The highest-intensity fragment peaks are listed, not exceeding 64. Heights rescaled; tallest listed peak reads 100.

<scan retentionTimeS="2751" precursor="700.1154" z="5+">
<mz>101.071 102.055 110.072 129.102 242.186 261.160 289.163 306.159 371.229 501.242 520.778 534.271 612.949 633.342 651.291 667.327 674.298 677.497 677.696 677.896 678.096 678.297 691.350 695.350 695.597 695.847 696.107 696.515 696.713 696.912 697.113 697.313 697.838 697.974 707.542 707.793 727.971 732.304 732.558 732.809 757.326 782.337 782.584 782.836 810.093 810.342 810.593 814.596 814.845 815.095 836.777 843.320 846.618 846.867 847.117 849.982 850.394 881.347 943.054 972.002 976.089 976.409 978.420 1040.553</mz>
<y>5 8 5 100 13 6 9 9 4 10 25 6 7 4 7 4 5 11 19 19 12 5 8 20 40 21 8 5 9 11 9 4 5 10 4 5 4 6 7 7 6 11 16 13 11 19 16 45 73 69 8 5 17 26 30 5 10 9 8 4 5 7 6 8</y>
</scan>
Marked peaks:
102.055	imm(E)
110.072	imm(H)
242.186	b2
306.159	y2
371.229	b3
534.271	y4
612.949	y17³⁺
633.342	y5
651.291	y18³⁺
667.327	y12²⁺
677.497	y31⁵⁺
677.696	y31⁵⁺+i
677.896	y31⁵⁺+2i
678.096	y31⁵⁺+3i
696.515	precursor-H2O⁵⁺
696.713	precursor-NH3⁵⁺
696.912	precursor-NH3⁵⁺+i
697.113	precursor-NH3⁵⁺+2i
697.313	precursor-NH3⁵⁺+3i
727.971	y20³⁺
850.394	y16²⁺
881.347	y24³⁺
943.054	y26³⁺
976.409	b18-H2O²⁺
978.420	y8
Assignment: IKETVVGKDDDDDDDHGDGHGGLKDDDVVEMR
Reliability: highly likely
Molecular formula: C141H222N42O60S
Precursor error: +2.1 ppm
Observed mass: 3495.541 Da

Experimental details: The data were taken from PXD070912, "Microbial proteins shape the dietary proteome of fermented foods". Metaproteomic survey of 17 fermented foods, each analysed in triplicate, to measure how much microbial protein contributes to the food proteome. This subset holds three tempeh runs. Recorded for this sample: material: tempeh; extract: SDS lysate, S-Trap tryptic peptides. Digestion of the proteins employed trypsin. Run on Orbitrap Exploris 480, fragmented with HCD.